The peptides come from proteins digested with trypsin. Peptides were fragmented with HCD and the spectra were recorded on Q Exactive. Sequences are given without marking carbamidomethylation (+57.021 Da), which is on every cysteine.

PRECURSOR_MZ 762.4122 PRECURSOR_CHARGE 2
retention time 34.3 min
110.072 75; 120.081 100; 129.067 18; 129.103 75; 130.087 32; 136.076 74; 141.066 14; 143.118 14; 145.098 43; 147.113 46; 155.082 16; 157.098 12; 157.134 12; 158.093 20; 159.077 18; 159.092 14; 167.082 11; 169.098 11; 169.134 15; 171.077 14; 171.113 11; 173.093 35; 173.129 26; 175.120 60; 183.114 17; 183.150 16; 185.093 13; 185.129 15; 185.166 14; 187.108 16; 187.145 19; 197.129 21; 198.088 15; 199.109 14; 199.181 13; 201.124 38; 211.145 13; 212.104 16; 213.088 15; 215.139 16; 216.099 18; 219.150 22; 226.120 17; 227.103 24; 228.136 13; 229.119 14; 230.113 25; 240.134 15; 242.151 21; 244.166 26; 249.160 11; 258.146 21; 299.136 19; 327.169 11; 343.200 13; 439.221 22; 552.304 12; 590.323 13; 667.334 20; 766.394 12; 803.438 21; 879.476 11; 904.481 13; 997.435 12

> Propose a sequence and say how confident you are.
TASGVTQLVDIYEK [firm, 98%]

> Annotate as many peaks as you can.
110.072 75 ?; 120.081 100 ?; 129.067 18 ?; 129.103 75 y1-H2O+; 130.087 32 y1-NH3+; 136.076 74 Imm-Y; 141.066 14 ?; 143.118 14 ?; 145.098 43 a2+; 147.113 46 y1+; 155.082 16 b2-H2O+; 157.098 12 ?; 157.134 12 ?; 158.093 20 ?; 159.077 18 ?; 159.092 14 ?; 167.082 11 ?; 169.098 11 ?; 169.134 15 ?; 171.077 14 ?; 171.113 11 ?; 173.093 35 b2+; 173.129 26 ?; 175.120 60 ?; 183.114 17 ?; 183.150 16 ?; 185.093 13 ?; 185.129 15 ?; 185.166 14 ?; 187.108 16 ?; 187.145 19 ?; 197.129 21 ?; 198.088 15 int(ASG-H2O); 199.109 14 ?; 199.181 13 ?; 201.124 38 ?; 211.145 13 ?; 212.104 16 ?; 213.088 15 ?; 215.139 16 ?; 216.099 18 int(ASG); 219.150 22 ?; 226.120 17 ?; 227.103 24 ?; 228.136 13 ?; 229.119 14 ?; 230.113 25 ?; 240.134 15 ?; 242.151 21 ?; 244.166 26 ?; 249.160 11 ?; 258.146 21 y2-H2O+; 299.136 19 b4-H2O+; 327.169 11 ?; 343.200 13 int(TQL); 439.221 22 y3+; 552.304 12 y4+; 590.323 13 ?; 667.334 20 y5+; 766.394 12 y6+; 803.438 21 ?; 879.476 11 y7+; 904.481 13 ?; 997.435 12 ?

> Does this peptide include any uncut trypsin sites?
No, none.

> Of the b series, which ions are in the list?
b2.

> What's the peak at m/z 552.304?
Ion y4+ is the peak at m/z 552.304: the last 4 residues (IYEK), charge 1+.